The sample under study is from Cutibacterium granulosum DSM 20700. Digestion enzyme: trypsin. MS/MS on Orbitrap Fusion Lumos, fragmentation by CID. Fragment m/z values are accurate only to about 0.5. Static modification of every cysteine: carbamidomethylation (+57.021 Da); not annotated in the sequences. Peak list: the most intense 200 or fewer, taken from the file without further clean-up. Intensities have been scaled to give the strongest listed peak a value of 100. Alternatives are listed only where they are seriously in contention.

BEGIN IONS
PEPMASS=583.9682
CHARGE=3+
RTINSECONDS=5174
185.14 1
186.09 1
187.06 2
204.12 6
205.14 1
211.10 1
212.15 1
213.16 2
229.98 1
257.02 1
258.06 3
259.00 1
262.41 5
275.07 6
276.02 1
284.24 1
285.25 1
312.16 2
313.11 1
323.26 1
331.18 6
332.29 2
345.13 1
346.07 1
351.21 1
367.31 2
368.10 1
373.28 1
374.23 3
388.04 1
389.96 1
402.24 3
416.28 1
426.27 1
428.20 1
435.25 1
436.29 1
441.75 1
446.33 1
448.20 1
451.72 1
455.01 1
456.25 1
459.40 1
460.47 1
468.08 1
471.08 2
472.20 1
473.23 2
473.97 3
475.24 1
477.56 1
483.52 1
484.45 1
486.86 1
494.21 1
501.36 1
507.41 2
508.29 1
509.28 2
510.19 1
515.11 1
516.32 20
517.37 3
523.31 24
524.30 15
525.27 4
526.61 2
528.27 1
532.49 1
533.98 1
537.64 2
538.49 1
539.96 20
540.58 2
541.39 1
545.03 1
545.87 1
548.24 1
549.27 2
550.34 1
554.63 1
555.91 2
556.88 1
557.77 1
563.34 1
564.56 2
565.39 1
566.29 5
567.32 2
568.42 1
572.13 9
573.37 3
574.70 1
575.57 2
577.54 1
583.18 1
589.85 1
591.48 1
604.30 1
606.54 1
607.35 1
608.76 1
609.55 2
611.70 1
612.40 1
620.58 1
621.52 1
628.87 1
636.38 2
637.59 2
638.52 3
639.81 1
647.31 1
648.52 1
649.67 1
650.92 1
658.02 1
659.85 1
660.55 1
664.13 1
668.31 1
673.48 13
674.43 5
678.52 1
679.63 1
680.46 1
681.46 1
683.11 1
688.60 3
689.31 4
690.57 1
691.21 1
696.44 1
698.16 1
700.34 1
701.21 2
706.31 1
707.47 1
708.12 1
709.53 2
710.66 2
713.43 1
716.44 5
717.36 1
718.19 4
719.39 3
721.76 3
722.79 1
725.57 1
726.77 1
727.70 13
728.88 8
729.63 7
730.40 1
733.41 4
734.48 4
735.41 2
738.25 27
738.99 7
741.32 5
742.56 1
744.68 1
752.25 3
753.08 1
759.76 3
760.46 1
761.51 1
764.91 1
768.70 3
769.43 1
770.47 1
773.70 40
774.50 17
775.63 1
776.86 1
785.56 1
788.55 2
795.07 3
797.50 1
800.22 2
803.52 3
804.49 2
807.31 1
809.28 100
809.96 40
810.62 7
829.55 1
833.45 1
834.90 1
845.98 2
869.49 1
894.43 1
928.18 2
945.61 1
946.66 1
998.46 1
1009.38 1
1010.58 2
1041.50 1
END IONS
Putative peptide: LHDSITGHVSVETVAAN
Estimated confidence: strong
Other candidates: -
PTMs: none
Elemental formula: C74H120N22O27
Theoretical neutral mass: 1748.8693 Da
Mass error: +7.7 ppm
Cleavages seen: 6 of 16
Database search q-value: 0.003
Precursor neutral mass: 1748.883 Da
Annotated peaks: 187.06 -> y2-NH3; 204.12 -> y2; 258.06 -> y3-NH3; 275.07 -> y3; 374.23 -> y4; 516.32 -> b15³⁺; 539.96 -> b16³⁺; 566.29 -> b5; 567.32 -> b5 13C; 638.52 -> b12²⁺; 738.25 -> b14²⁺; 773.70 -> b15²⁺; 809.28 -> b16²⁺